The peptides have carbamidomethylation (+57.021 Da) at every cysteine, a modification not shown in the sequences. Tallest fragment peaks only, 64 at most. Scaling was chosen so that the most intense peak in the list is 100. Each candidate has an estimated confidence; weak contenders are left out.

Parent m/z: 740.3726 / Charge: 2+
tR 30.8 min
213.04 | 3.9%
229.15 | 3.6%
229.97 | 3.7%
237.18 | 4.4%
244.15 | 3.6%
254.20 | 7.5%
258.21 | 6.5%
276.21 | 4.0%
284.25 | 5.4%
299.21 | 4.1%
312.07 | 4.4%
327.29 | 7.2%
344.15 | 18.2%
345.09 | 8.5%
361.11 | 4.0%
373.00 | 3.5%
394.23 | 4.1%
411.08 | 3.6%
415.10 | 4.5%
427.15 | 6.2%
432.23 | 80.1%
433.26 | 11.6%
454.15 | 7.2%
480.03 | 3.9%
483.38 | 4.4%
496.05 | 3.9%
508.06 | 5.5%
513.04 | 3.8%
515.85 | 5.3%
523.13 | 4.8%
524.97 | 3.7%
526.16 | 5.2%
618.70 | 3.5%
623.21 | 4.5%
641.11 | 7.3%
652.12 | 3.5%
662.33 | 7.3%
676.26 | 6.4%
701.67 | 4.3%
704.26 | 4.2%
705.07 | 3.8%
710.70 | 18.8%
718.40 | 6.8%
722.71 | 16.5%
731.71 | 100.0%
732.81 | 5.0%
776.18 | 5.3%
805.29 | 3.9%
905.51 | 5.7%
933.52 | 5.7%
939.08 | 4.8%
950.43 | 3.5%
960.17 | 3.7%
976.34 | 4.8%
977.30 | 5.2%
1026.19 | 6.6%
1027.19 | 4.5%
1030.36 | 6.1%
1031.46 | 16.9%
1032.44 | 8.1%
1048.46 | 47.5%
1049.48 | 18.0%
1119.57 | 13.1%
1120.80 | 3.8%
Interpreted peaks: 361.11 (y_2 +WR) | 432.23 (y_3 +A) | 662.33 (y_11 2+) | 254.20 (b_2 +RP) | 933.52 (b_8) | 1048.46 (b_9 +D) | 1119.57 (b_10 +A) | 344.15 (y_2-NH3) | 237.18 (b_2-NH3) | 1031.46 (b_9-NH3) | 905.51 (a_8) | 731.71 (parent-H2O 2+) | 433.26 (y_3 iso1) | 1032.44 (b_9-NH3 iso1) | 1049.48 (b_9 iso1)
Matches: {"RPSLSYTQDAWR": "99%"}
Modifications: none
Theoretical neutral mass: 1478.7266 Da
Backbone bonds with an ion: 5 of 11
From protein: Dipeptide transport system permease protein DppC (dppC, P26904)
Location: 38-49
Species: Bacillus subtilis
Precursor neutral mass: 1478.731 Da

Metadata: In terms of species, the sample is from Bacillus subtilis subsp. subtilis NCIB 3610 = ATCC 6051 = DSM 10. Sample details: strain: NCIB 3610; material: pellicle biofilm cells; time: 32 h. The proteins were cleaved with trypsin. Precursor fragmentation: HCD. Fragment masses are of low resolution, good to about 0.5 m/z.